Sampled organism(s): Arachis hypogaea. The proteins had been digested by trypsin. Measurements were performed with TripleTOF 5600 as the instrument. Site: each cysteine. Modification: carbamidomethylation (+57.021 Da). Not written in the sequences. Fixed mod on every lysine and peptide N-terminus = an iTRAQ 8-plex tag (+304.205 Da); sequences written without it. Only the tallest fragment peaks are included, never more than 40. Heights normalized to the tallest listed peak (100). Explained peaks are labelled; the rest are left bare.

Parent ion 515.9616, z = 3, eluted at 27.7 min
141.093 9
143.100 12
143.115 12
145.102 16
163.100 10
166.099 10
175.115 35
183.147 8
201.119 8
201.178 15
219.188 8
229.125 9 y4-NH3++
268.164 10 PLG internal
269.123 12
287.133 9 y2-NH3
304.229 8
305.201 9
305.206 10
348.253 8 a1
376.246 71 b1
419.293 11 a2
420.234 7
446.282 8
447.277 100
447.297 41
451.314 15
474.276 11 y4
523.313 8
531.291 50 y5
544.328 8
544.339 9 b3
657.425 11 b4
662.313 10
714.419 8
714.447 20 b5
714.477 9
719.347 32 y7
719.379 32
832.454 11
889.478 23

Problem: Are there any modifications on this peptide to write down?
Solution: None.

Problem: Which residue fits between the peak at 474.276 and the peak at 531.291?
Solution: Here the gap is 57.015, a match for glycine (G) with its residue mass of 57.021.

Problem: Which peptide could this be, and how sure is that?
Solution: {"AAPLGLGMGGLER": "99%"}

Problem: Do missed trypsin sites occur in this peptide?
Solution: It has none.

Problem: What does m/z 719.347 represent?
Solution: m/z 719.347 corresponds to y7, i.e. the last 7 residues (GMGGLER), charge 1+.

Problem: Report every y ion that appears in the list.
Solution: y4, y5 and y7.

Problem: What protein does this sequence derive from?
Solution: Ubiquitin-like domain-containing protein (Ahy_B06g079786, A0A444YG33), residues 826 to 838 (not unique: other genes encoding it, 1).